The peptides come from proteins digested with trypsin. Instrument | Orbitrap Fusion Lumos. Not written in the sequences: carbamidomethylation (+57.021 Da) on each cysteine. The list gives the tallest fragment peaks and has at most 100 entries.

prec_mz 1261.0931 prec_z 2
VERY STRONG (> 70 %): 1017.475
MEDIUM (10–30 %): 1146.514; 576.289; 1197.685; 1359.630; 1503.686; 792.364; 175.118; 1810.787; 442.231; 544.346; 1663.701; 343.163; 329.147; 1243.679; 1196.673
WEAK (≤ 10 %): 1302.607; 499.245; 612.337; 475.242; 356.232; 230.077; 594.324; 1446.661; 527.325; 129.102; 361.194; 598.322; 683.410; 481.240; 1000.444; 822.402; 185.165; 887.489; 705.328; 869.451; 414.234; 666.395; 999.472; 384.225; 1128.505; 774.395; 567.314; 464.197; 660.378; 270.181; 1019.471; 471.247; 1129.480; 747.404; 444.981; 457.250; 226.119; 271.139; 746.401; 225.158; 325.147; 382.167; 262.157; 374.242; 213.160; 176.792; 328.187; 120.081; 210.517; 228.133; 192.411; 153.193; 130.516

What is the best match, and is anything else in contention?
VLDGGIGVFCGSGGVEPQSETNWR, probability 0.98

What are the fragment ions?
175.118 = y1, 361.194 = y2, 475.242 = y3, 576.289 = y4, 705.328 = y5, 792.364 = y6, 1017.475 = y8, 1146.514 = y9, 1302.607 = y11, 1359.630 = y12, 1446.661 = y13, 1503.686 = y14, 1663.701 = y15, 1810.787 = y16, 213.160 = b2, 328.187 = b3, 442.231 = b5, 612.337 = b7, 999.472 = y8-H2O, 1000.444 = y8-NH3, 1128.505 = y9-H2O, 1129.480 = y9-NH3, 594.324 = b7-H2O, 185.165 = a2, 414.234 = a5, 226.119 = PQ internal, 228.133 = GGI internal, 230.077 = DGG internal, 270.181 = IGV internal, 343.163 = LDGG internal, 464.197 = GVFC internal, 120.081 = Imm-F